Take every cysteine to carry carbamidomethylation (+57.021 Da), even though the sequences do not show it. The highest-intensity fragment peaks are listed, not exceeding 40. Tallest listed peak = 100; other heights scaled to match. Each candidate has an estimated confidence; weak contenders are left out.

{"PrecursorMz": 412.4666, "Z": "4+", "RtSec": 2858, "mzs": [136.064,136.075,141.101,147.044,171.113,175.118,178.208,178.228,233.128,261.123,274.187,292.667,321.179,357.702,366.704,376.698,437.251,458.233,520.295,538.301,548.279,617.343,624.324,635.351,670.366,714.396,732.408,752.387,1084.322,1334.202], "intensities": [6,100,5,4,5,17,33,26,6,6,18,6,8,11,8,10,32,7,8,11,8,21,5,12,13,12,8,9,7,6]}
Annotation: 136.08 [Imm-Y], 437.25 [y3], 617.34 [y5-H2O], 274.19 [y2], 175.12 [y1], 714.40 [y6-H2O], 635.35 [y5], 538.30 [y4], 357.70 [y6-H2O^2], 752.39 [int(PFHK[GG]Q)], 366.70 [y6^2], 520.30 [y4-H2O], 732.41 [y6], 458.23 [b6^2], 233.13 [a2], 261.12 [b2], 624.32 [int(PFHK[GG])]
Sequence: YPFHK[GG]QPPTYVR
P(correct): 99%
Modifications: a diglycine remnant of ubiquitin on K5
Chemical formula: C78H111N21O19
Calculated monoisotopic mass: 1645.8365 Da
Precursor mass error: +0.5 ppm
Explained intensity: 68%
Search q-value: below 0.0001
Protein: Lipase maturation factor 2 (LMF2, Q9BU23)
Position in protein: 547-558
Order not shown by the fragments: Y1-P2, F3-Q6

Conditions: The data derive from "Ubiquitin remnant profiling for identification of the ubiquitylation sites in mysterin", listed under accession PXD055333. This sample is of Homo sapiens origin. Conditions of this sample: strain: HEK293T; material: cells; genotype: mysterin RZ finger mutant (H4509A) overexpression; extract: K-ε-GG ubiquitin remnant peptide enrichment. Peptides were produced with trypsin as the protease. The instrument in this experiment was Orbitrap Fusion Lumos; ions were fragmented by HCD.